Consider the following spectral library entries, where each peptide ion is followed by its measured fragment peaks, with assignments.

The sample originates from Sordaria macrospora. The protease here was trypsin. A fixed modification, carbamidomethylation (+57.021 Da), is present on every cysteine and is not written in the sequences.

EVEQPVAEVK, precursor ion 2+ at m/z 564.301
84.045|104 <immonium E-18>,84.081|29 <immonium K-17>,86.097|14,101.071|92 <immonium Q>,102.055|179 <a1>
116.070|14,129.066|70,129.102|65 <y1-18>,130.086|27 <y1-17>,147.076|52
147.113|62 <y1>,156.101|12,169.133|71 <int(PV-28)>,183.113|284,197.129|40 <int(PV)>
201.087|31 <int(AE)>,201.124|430 <a2>,210.025|27,211.107|252 <b2-18>,223.072|17
229.118|134 <b2>,240.098|194 <int(EQ-18)>,241.083|27,246.181|129 <y2>,258.108|137 <int(EQ)>
268.166|41 <int(PVA)>,300.156|42 <int(VAE)>,303.212|19,312.153|37,321.694|57 <y6^2+>
340.151|153 <b3-18>,351.205|12,357.170|50,357.222|32,358.162|27 <b3>
369.214|25,375.226|49 <y3>,376.721|47 <y7-18^2+>,379.197|29,391.199|13
397.208|196 <int(PVAE)>,436.219|15,446.261|196 <y4>,468.210|17 <b4-18>,468.279|11
496.276|99 <int(PVAEV)>,507.256|13,508.240|23,545.327|55 <y5>,624.376|14 <y6-18>
642.383|999 <y6>,654.311|12,752.430|57 <y7-18>,753.411|160 <y7-17>,770.439|40 <y7>
864.449|51,881.465|45 <y8-18>,899.482|196 <y8>
Assignment confidence: 0.99

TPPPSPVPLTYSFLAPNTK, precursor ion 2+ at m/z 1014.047
153.102|16,171.113|406 <a2>,181.097|16 <b2-18>,190.054|54,195.113|50
199.108|223 <b2>,212.103|55,234.124|16,248.161|77 <y2>,252.134|22
259.092|40,264.134|16 <int(PPS-18)>,278.149|78 <b3-18>,282.144|101 <int(PPS)>,296.160|106 <b3>
307.143|19,313.150|67 <int(PNT)>,319.095|22,349.186|18,362.203|19 <y3>
370.125|17,379.196|49 <int(PPPS)>,381.212|21 <int(PSPV)>,388.135|61,441.245|40 <y4-18>
442.232|57 <y4-17>,448.139|34,450.270|54,459.255|715 <y4>,462.237|31 <b5-18>
469.191|16,478.266|154 <int(PPSPV)>,480.245|56 <b5>,530.294|141 <y5>,575.316|40 <int(PPPSPV)>
577.185|118,591.255|23,643.370|23 <y6>,648.366|18,655.252|53
676.247|81,676.365|82 <b7>,747.288|124,770.285|49,790.450|25 <y7>
791.435|21,818.326|95,821.315|18,822.438|21,866.968|63
877.463|40 <y8>,884.329|17,885.301|63,887.499|18,893.474|66
906.487|41 <y17-17^2+>,915.005|87 <y17^2+>,915.499|999,915.980|103,934.397|26
964.021|290,997.413|27,998.394|104,1040.542|22 <y9>,1089.595|18
1090.589|23,1097.462|67,1187.598|22,1210.546|25,1274.666|23
1281.571|25,1288.604|15,1299.696|45,1334.708|16 <y12-17>,1342.745|16
1351.730|283 <y12>,1353.695|31,1370.715|68,1371.741|192,1385.711|17
1397.738|16,1451.699|26,1468.769|44,1498.790|59,1541.821|19
1547.818|65,1548.859|268,1551.809|53,1569.835|106,1634.866|22 <y15>
1635.898|106,1714.910|20 <y16-17>,1731.923|51 <y16>,1732.926|338,1733.904|32
1811.978|19 <y17-17>,1828.980|63 <y17>,1829.993|828,1830.973|87,1903.981|18
Assignment confidence: 0.99

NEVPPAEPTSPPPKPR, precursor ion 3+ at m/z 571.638
120.081|11,126.055|29,129.102|70,136.076|49,141.102|30 <int(PA-28)>
147.113|17,157.097|10,167.118|10 <int(PP-28)>,169.097|63 <int(PA)>,169.133|28 <int(VP-28)>
171.076|14 <int(TS-18)>,171.112|10 <int(PT-28)>,175.118|55 <y1>,181.061|15,189.087|26 <int(TS)>
195.112|20 <int(PP)>,197.128|32 <int(VP)>,198.088|11,198.659|18,199.072|71
199.107|11 <int(PT)>,216.098|239 <a2>,217.080|10,226.082|120 <b2-18>,227.065|12 <b2-17>
230.081|41,238.118|29,244.093|611 <b2>,253.093|28,266.150|42 <int(PPA)>
268.128|11,272.171|37 <y2>,284.123|68,297.689|36 <y5^2+>,298.140|129 <int(PAE)>
301.795|17,301.837|11,308.125|21,325.150|29 <b3-18>,326.135|55 <b3-17>
343.161|351 <b3>,367.197|32,395.192|310 <int(PPAE)>,457.919|94,497.319|125 <y4>
546.292|11,575.281|11,593.288|15 <int(PPAEPT)>,594.372|168 <y5>,637.347|48 <y12^2+>
637.849|143,662.312|74,677.371|34,680.326|127,685.875|342 <y13^2+>
686.376|999,691.426|344 <y6>,731.365|15,746.351|39,778.444|39
779.437|47,833.391|72,879.502|21 <y8>,901.411|15,941.534|14
976.562|497 <y9>,1105.588|14 <y10>,1106.592|52,1151.563|21,1176.630|24 <y11>
1177.628|69,1273.680|86 <y12>,1274.683|91 <y12 13C>
Assignment confidence: 0.99